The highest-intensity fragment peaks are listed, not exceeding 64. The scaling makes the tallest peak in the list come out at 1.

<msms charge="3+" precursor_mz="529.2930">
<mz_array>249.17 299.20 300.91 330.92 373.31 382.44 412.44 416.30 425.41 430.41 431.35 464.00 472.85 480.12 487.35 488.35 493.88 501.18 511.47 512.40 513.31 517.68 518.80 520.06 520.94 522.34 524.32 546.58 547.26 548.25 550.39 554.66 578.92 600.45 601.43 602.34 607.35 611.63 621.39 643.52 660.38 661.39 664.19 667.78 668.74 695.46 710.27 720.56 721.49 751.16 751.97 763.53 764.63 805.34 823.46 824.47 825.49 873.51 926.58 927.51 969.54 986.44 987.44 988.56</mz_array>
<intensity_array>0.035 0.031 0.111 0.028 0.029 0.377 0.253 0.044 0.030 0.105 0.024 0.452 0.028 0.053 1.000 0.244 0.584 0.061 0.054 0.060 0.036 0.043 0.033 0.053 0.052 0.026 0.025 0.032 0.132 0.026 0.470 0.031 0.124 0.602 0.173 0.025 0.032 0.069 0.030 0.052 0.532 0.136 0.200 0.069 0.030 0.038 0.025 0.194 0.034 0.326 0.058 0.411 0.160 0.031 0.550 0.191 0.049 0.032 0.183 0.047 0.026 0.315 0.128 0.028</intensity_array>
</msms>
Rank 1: LSQM[Oxidation]ALYYIGGIIK
Estimated probability: 99%
PTMs: oxidation on M4 | Theoretical neutral mass: 1584.8586 Da | Mass error: -0.9 ppm | Bond coverage: 9 of 13 | Observed mass: 1584.857 Da
Ion assignments:
373.31	y3
430.41	y4
487.35	y5
600.45	y6
300.91	y6++
763.53	y7
382.44	y7++
926.58	y8
464.00	y8++
547.26	b5
660.38	b6
823.46	b7
412.44	b7++
986.44	b8
493.88	b8++
550.39	b9++
578.92	b10++
607.35	b11++
664.19	b12++
720.56	b13++
431.35	y4 13C
488.35	y5 13C
548.25	b5 13C
601.43	y6 13C
661.39	b6 13C
764.63	y7 13C
824.47	b7 13C
927.51	y8 13C
987.44	b8 13C

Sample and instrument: The study's record names Bathymodiolus thermophilus and Bathymodiolus azoricus. Experimental condition: material: gill tissue. Proteins were digested with trypsin. Expect fragment mass errors of up to 0.5 m/z.